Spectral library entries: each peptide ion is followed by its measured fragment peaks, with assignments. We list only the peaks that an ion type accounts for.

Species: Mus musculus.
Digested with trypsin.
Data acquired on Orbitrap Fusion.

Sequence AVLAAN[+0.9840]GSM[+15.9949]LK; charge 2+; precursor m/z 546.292
129.102	38	y1-H2O+
130.086	22	y1-NH3+
143.118	75	a2+
147.112	24	y1+
157.133	37	LA-CO internal
171.113	86	b2+
185.128	41	LA internal
284.197	71	b3+
551.282	23	y5+
602.315	58	y6-CH4SO+
666.312	81	y6+
673.354	64	y7-CH4SO+
737.351	100	y7+
808.383	79	y8+
921.458	28	y9+
Confidence: 0.99

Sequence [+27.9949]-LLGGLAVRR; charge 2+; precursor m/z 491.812
175.119	89	y1+
227.174	17	a2+
255.169	44	b2+
312.191	48	b3+
336.216	14	y6++
364.729	24	y7++
369.212	38	b4+
413.263	16	y3-NH3+
421.272	20	y8++
482.296	15	b5+
482.806	23	p-H2O++
484.299	45	y4-NH3+
501.323	24	y4+
654.404	31	y6-NH3+
711.428	100	y7-NH3+
728.454	33	y7+
808.504	34	b8+
Confidence: 0.90